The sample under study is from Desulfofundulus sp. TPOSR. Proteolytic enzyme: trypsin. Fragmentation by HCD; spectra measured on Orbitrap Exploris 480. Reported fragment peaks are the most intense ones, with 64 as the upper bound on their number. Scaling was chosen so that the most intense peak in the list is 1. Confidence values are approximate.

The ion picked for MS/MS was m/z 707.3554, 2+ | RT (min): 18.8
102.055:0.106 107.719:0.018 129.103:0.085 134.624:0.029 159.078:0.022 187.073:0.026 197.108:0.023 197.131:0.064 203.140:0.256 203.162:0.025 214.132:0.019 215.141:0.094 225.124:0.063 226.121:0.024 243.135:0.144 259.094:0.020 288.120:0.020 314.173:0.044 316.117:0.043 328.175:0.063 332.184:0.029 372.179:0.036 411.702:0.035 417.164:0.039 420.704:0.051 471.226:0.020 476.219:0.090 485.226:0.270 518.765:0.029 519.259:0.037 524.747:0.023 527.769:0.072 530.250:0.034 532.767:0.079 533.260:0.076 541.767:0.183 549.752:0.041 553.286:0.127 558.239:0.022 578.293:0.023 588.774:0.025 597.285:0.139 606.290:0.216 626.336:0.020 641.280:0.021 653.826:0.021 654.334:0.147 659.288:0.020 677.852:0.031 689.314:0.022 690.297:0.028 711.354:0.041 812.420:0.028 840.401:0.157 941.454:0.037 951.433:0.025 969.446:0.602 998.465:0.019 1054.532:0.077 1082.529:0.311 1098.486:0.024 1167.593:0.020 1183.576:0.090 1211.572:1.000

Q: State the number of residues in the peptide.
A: 13 residues long.

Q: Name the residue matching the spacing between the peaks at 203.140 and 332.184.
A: The spacing of 129.044 matches glutamate (E), whose residue mass is 129.043.

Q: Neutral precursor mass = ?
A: From (m/z − 1.00728) × 2 we get 1412.696 Da.

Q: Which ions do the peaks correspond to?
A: 203.140 = y(2) +IA | 332.184 = y(3) +E | 214.132 = b(2) +GR | 328.175 = b(3) +N | 553.286 = b(5) +PQ | 654.334 = b(6) +T | 711.354 = b(7) +G | 840.401 = b(8) +E | 420.704 = b(8)(2+) | 969.446 = b(9) +E | 485.226 = b(9)(2+) | 1082.529 = b(10) +I | 541.767 = b(10)(2+) | 1211.572 = b(11) +E | 606.290 = b(11)(2+) | 314.173 = y(3)-18 | 411.702 = b(8)-18(2+) | 951.433 = b(9)-18 | 476.219 = b(9)-18(2+) | 532.767 = b(10)-18(2+) | 533.260 = b(10)-17(2+) | 597.285 = b(11)-18(2+) | 653.826 = b(12)-18(2+) | 626.336 = a(6) | 941.454 = a(9) | 1054.532 = a(10) | 1183.576 = a(11) | 159.078 = internal-TG | 187.073 = internal-GE | 215.141 = internal-EI-28 | 225.124 = internal-EI-18 | 226.121 = internal-PQ | 243.135 = internal-EI | 259.094 = internal-EE | 288.120 = internal-TGE | 316.117 = internal-GEE | 372.179 = internal-EEI | 417.164 = internal-TGEE | 102.055 = imm E

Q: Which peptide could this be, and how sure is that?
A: GRNPQTGEEIEIA - firm, 99%